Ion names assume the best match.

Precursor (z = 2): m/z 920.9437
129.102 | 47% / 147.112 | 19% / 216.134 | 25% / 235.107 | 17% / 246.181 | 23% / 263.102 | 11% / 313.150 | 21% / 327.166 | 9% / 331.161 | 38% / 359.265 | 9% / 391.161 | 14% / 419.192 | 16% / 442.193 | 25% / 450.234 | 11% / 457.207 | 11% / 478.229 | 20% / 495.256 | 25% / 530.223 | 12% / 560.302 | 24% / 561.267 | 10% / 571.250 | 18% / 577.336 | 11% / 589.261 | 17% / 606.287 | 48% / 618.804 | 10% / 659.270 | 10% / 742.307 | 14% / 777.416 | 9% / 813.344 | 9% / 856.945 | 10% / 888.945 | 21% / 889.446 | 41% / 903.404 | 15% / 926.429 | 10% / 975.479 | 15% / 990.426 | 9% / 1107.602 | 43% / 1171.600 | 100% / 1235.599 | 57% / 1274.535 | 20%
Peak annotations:
129.102,y1-H2O
147.112,y1
216.134,b2
246.181,y2
313.150,b3-H2O
331.161,b3
359.265,y3
391.161,DFQ internal
450.234,a4
478.229,b4
561.267,y10-NH3++
577.336,y5
589.261,b5-NH3
606.287,b5
659.270,PVM[Oxidation]DEA internal
777.416,y7
888.945,precursor-CH4SO++
889.446,precursor-CH4SO++ isotope
975.479,y9-CH4SO
1171.600,y11-CH4SO
1235.599,y11
ID: SKDFQPVM[Oxidation]DEAM[Oxidation]ALVK
Confidence in the match: 99%
Chemical formula: C79H129N19O27S2
Intensity explained: 65%
Backbone bonds with an ion: 9 of 15
Organism: Prevotella intermedia
Order taken from the database: S1-K2, P6-D9, E10-A11, M12-A13

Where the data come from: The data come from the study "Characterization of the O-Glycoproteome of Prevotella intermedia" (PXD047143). The sample analysed here came from Prevotella intermedia ATCC 25611 = DSM 20706. The sample: strain: ATCC 25611. Digested with trypsin. The measurements were made on Orbitrap Fusion Lumos.